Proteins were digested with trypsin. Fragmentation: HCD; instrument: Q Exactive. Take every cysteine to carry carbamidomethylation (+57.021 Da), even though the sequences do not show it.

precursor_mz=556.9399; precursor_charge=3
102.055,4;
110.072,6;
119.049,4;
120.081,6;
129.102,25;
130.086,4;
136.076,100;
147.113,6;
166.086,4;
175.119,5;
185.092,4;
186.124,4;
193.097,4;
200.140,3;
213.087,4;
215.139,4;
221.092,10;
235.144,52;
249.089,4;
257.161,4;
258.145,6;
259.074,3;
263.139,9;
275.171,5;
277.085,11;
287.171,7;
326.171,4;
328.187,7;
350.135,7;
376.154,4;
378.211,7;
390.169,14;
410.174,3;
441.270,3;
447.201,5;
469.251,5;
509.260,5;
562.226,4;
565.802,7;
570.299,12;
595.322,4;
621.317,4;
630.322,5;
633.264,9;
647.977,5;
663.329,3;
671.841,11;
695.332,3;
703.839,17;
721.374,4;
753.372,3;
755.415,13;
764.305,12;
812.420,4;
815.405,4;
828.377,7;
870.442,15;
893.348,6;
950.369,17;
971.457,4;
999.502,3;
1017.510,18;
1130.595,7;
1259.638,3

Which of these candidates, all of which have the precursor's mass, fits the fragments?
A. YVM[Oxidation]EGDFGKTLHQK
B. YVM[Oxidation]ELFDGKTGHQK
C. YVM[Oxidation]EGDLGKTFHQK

B, that is, YVM[Oxidation]ELFDGKTGHQK. Matched b and y ions per candidate: 10 for A, 17 for B and 10 for C.

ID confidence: 0.99
Fragment assignments:
- 102.06: immonium E
- 110.07: immonium H
- 120.08: immonium F
- 129.10: y1-H2O
- 130.09: y1-NH3
- 136.08: immonium Y
- 147.11: y1
- 186.12: GK internal
- 235.14: a2
- 249.09: M[Oxidation]E-CO internal
- 257.16: y2-H2O
- 258.15: y2-NH3
- 259.07: M[Oxidation]E-H2O internal
- 263.14: b2
- 275.17: y2
- 277.09: M[Oxidation]E internal
- 287.17: GKT internal
- 376.15: VM[Oxidation]E internal
- 378.21: y7 2+
- 390.17: M[Oxidation]EL internal
- 410.17: b3
- 469.25: y4
- 509.26: y9 2+
- 565.80: y10 2+
- 570.30: y5
- 621.32: y11-H2O 2+
- 630.32: y11 2+
- 671.84: y12-CH4SO 2+
- 695.33: y12-NH3 2+
- 703.84: y12 2+
- 721.37: y13-CH4SO 2+
- 753.37: y13 2+
- 755.42: y7
- 870.44: y8
- 999.50: y9-H2O
- 1017.51: y9
- 1130.60: y10
- 1259.64: y11